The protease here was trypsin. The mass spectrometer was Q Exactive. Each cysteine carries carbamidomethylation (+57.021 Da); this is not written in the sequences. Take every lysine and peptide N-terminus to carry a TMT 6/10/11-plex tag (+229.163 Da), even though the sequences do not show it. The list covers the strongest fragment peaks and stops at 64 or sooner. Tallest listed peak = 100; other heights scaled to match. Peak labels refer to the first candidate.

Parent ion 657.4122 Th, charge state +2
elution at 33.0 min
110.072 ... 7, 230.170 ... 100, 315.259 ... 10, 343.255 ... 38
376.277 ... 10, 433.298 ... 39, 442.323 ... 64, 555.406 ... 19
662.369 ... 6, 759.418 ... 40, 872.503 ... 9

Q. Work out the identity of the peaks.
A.
- 376.277: y(1) +K
- 433.298: y(2) +G
- 662.369: y(4) +ND
- 759.418: y(5) +P
- 872.503: y(6) +L
- 343.255: b(1) +I
- 442.323: b(2) +V
- 555.406: b(3) +L
- 315.259: a(1)
- 230.170: cleaved tag

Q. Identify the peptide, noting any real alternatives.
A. IVLPNDGK (very high, 99%)

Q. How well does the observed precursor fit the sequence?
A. Against the calculated m/z of 657.4133, the error is -1.7 ppm.

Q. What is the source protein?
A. Integrin beta (itgb1b, Q3YAA0), residues 289 to 296; the same sequence is also encoded elsewhere (other genes: 1).

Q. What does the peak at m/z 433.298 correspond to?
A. The signal at m/z 433.298 is annotated y(2): the last 2 residues (GK), charge 1+.